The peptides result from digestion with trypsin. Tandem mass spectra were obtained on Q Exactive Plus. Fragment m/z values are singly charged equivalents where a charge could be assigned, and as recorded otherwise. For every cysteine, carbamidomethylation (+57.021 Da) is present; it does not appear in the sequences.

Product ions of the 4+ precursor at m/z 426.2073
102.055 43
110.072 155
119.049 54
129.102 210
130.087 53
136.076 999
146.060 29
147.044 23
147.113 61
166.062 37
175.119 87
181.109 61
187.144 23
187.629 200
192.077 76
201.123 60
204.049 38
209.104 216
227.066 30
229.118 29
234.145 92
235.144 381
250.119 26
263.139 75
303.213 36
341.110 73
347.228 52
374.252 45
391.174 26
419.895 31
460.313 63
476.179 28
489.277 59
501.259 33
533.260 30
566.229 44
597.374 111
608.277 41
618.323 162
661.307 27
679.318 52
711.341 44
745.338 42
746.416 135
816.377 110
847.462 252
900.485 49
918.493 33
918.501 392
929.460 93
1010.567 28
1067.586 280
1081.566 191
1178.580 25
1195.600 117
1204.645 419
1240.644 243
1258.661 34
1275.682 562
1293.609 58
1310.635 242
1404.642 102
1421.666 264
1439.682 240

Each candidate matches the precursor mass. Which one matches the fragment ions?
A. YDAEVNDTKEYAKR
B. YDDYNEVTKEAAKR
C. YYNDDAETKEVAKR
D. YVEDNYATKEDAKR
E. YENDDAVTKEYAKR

Final answer: D, YVEDNYATKEDAKR.

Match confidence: very high
Ion assignments: 102.055 -> imm(E); 136.076 -> imm(Y); 175.119 -> y1; 187.629 -> y3^2+; 201.123 -> int. VE-CO; 229.118 -> int. VE; 235.144 -> a2; 263.139 -> b2; 303.213 -> y2; 374.252 -> y3; 489.277 -> y4; 618.323 -> y5; 711.341 -> y12-H2O^2+; 746.416 -> y6; 847.462 -> y7; 900.485 -> y8-H2O; 918.501 -> y8; 1081.566 -> y9; 1178.580 -> y10-NH3; 1195.600 -> y10; 1293.609 -> y11-NH3; 1310.635 -> y11; 1421.666 -> y12-H2O; 1439.682 -> y12